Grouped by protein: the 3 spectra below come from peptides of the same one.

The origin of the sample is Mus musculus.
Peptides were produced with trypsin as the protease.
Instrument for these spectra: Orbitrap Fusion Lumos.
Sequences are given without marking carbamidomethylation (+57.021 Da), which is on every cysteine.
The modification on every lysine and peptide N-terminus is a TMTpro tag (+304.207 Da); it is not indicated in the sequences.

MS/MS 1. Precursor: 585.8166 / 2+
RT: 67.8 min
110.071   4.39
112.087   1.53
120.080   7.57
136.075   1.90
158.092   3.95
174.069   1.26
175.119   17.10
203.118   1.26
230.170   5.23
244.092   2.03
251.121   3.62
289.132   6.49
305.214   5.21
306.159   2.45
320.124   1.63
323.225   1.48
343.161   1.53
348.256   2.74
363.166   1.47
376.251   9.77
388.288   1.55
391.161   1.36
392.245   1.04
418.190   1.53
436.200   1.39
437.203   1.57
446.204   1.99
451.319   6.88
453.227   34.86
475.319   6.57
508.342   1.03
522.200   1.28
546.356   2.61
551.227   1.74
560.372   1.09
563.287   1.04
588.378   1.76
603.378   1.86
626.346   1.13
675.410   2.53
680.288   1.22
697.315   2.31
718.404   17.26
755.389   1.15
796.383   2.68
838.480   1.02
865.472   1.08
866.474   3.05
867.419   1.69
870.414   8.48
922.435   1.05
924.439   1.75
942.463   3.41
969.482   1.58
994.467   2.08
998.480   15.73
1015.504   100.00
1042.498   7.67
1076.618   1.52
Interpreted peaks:
m/z 175.119: y1
m/z 306.159: y2
m/z 453.227: y3
m/z 376.251: b1
m/z 475.319: b2
m/z 546.356: b3
m/z 603.378: b4
m/z 718.404: b5
m/z 865.472: b6
m/z 158.092: y1-NH3
m/z 289.132: y2-NH3
m/z 436.200: y3-NH3
m/z 551.227: y4-NH3
m/z 348.256: a1
m/z 244.092: internal AGD
m/z 320.124: internal GDF
m/z 343.161: internal VAGD
m/z 391.161: internal AGDF
m/z 112.087: immonium R-NH3
m/z 120.080: immonium F
m/z 305.214: intact tag
Suggested sequence: AVAGDFMR
Estimated confidence: very high, 99%

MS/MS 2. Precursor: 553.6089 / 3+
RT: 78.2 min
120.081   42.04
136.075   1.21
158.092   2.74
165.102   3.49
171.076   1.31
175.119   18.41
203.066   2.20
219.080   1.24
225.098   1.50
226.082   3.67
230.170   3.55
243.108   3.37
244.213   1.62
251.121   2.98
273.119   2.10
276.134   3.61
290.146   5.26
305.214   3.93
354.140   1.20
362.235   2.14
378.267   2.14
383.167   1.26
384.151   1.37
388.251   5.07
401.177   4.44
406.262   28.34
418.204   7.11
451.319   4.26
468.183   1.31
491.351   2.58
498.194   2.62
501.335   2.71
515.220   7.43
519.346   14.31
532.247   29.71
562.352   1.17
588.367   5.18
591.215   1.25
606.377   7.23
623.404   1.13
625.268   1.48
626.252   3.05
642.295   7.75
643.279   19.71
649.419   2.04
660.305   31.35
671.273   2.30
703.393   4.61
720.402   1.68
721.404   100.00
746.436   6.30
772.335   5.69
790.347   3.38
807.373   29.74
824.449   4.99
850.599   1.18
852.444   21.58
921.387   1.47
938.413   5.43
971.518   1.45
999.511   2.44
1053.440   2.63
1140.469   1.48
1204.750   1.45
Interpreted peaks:
m/z 175.119: y1
m/z 290.146: y2
m/z 418.204: y3
m/z 532.247: y4
m/z 660.305: y5
m/z 807.373: y6
m/z 938.413: y7
m/z 1053.440: y8
m/z 1140.469: y9
m/z 406.262: b1
m/z 519.346: b2
m/z 606.377: b3
m/z 721.404: b4
m/z 852.444: b5
m/z 999.511: b6
m/z 158.092: y1-NH3
m/z 273.119: y2-NH3
m/z 401.177: y3-NH3
m/z 515.220: y4-NH3
m/z 642.295: y5-H2O
m/z 643.279: y5-NH3
m/z 790.347: y6-NH3
m/z 921.387: y7-NH3
m/z 501.335: b2-H2O
m/z 588.367: b3-H2O
m/z 703.393: b4-H2O
m/z 378.267: a1
m/z 491.351: a2
m/z 824.449: a5
m/z 971.518: a6
m/z 203.066: internal SD
m/z 243.108: internal QN
m/z 276.134: internal FQ
m/z 120.081: immonium F
m/z 305.214: intact tag
Suggested sequence: TISDMFQNQDR
Estimated confidence: very high, 99%

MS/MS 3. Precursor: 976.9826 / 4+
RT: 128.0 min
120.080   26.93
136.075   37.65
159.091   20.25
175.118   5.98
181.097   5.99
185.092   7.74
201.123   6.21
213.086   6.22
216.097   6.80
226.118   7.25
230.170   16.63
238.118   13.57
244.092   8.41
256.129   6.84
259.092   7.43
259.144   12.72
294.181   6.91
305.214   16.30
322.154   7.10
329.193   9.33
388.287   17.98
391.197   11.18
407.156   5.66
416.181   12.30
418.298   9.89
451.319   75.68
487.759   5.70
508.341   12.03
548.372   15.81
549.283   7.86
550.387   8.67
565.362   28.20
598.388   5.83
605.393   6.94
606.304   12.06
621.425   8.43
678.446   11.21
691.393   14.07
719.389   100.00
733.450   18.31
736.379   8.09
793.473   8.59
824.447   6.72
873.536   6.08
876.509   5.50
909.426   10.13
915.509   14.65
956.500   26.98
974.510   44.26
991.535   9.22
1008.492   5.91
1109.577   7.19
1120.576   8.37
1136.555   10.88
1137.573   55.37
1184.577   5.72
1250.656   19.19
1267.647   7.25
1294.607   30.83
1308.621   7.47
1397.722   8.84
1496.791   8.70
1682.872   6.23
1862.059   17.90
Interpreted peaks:
m/z 451.319: y1
m/z 565.362: y2
m/z 678.446: y3
m/z 793.473: y4
m/z 1184.577: y7
m/z 549.283: b2
m/z 606.304: b3
m/z 719.389: b4
m/z 974.510: b7
m/z 1137.573: b8
m/z 1250.656: b9
m/z 1397.722: b10
m/z 1496.791: b11
m/z 1682.872: b12
m/z 876.509: y5-CH4SO
m/z 991.535: y6-CH4SO
m/z 1120.576: y7-CH4SO
m/z 1267.647: y8-CH4SO
m/z 956.500: b7-H2O
m/z 691.393: a4
m/z 1109.577: a8
m/z 185.092: internal PS
m/z 201.123: internal SL
m/z 213.086: internal DP
m/z 216.097: internal QD-CO
m/z 238.118: internal PTG-H2O
m/z 244.092: internal QD
m/z 256.129: internal PTG
m/z 407.156: internal YQD
m/z 120.080: immonium F
m/z 136.075: immonium Y
m/z 159.091: immonium W
m/z 305.214: intact tag
Suggested sequence: EDGLPTGYLFVWYQDPSTSLFEDM(ox)DLNK
Estimated confidence: very high, 99%

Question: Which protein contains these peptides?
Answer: Peptidyl-prolyl cis-trans isomerase FKBP10 (Fkbp10, Q61576).

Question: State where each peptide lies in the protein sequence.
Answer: AVAGDFMR (282-289), EDGLPTGYLFVWYQDPSTSLFEDMDLNK (485-512), TISDMFQNQDR (545-555).

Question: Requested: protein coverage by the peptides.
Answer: 47 of its 581 residues (8%).